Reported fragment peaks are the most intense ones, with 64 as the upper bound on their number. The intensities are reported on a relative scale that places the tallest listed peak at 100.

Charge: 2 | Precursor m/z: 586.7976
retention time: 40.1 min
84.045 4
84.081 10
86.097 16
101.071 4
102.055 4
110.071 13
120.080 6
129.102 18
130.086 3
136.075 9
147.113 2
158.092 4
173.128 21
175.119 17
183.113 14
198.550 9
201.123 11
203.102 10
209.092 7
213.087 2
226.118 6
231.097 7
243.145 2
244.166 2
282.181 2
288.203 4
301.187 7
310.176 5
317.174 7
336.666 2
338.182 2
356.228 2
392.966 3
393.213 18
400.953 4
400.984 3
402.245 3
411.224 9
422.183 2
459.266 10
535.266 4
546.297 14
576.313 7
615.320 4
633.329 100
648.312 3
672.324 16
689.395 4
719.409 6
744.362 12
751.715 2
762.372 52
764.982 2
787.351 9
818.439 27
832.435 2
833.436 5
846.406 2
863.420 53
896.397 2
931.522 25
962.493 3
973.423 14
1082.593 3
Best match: (-17.03)-QVVTESSGNIR
How sure: high
Next best: none
Modifications: cyclisation to pyroglutamate on the N-terminus; Molecular formula: C48H81N15O19; Monoisotopic mass: 1171.5833 Da; Precursor mass error: -2.3 ppm; Intensity explained: 62%; Backbone bonds with an ion: 9 of 10; Measured neutral mass: 1171.581 Da; Residues the ladder does not order: Q1-V2
Peak assignments:
m/z 633.329: y6
m/z 863.420: y8
m/z 762.372: y7
m/z 173.128: int(VT-CO)
m/z 393.213: b4-H2O
m/z 175.119: y1
m/z 86.097: L/I immonium
m/z 546.297: y5
m/z 183.113: a2
m/z 744.362: y7-H2O
m/z 201.123: int(VT)
m/z 459.266: y4
m/z 203.102: int(TE-CO)
m/z 411.224: b4
m/z 231.097: int(TE)
m/z 310.176: b3
m/z 288.203: y2
m/z 102.055: E immonium
m/z 84.045: a1
m/z 158.092: y1-NH3
m/z 101.071: Q immonium
m/z 615.320: y6-H2O
m/z 402.245: y3
m/z 962.493: y9
m/z 213.087: int(TE-H2O)
m/z 282.181: a3
Probably co-isolated: NKLEIFQGPK, charge 2, m/z 587.33; its peaks: y1 147.113, b2 243.145, y2 244.166, y3 301.187, b3 356.228, y5 576.313, y6 689.395, y7 818.439, y8 931.522

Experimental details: Species of origin: Schistosoma mansoni. Sample details: material: esophageal fragment of adult worm; time: adult, 45 days after mouse infection. The enzyme used for digestion was trypsin. What were the spectra measured on? Q Exactive HF.